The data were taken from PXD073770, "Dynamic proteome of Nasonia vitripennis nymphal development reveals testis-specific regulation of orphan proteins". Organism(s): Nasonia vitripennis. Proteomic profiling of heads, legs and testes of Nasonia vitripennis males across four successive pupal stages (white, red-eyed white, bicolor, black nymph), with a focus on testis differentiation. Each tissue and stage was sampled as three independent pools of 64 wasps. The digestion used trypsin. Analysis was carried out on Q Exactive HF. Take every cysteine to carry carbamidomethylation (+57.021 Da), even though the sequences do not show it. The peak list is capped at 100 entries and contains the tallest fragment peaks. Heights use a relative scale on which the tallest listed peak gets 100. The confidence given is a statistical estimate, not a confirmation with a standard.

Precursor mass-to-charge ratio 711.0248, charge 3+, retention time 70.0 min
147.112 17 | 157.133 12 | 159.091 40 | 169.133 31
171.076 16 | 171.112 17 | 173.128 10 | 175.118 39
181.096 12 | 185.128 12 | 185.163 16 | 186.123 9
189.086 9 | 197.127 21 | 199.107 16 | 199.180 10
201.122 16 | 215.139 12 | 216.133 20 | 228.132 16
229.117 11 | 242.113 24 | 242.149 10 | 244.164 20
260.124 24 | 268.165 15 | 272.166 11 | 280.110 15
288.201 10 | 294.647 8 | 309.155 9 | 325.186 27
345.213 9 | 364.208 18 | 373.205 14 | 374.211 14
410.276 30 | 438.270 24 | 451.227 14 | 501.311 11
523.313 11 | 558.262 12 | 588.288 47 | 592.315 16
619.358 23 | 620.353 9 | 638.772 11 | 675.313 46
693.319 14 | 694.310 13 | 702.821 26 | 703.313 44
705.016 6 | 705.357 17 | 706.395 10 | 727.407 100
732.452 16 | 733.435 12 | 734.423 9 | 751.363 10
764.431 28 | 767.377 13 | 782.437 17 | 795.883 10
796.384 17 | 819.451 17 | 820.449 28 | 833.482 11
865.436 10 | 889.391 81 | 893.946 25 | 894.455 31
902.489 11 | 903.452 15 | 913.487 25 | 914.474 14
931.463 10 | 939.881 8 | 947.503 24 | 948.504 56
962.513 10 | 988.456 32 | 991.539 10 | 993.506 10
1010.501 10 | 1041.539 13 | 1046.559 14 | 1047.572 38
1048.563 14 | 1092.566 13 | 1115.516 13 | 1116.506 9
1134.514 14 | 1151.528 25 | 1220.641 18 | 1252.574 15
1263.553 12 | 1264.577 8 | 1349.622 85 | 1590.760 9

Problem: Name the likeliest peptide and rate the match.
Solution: ESKPVAGLPTYVWDHFER
Match probability: 99%
Lower-ranked matches: none close

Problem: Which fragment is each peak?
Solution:
159.091  Imm-W
175.118  y1
189.086  a2
228.132  internal VAG
242.149  internal AGL
268.165  internal PVA
294.647  y4^2
325.186  internal PVAG
438.270  internal PVAGL
451.227  y3
588.288  y4
675.313  y10^2
703.313  y5
705.016  prec-H2O^3
705.357  prec-NH3^3
751.363  y12-H2O^2
764.431  b8-H2O
782.437  b8
795.883  y13^2
796.384  y13^2+i
889.391  y6
893.946  y15^2
894.455  y15^2+i
962.513  b10-H2O
988.456  y7
1151.528  y8
1252.574  y9
1349.622  y10
1590.760  y13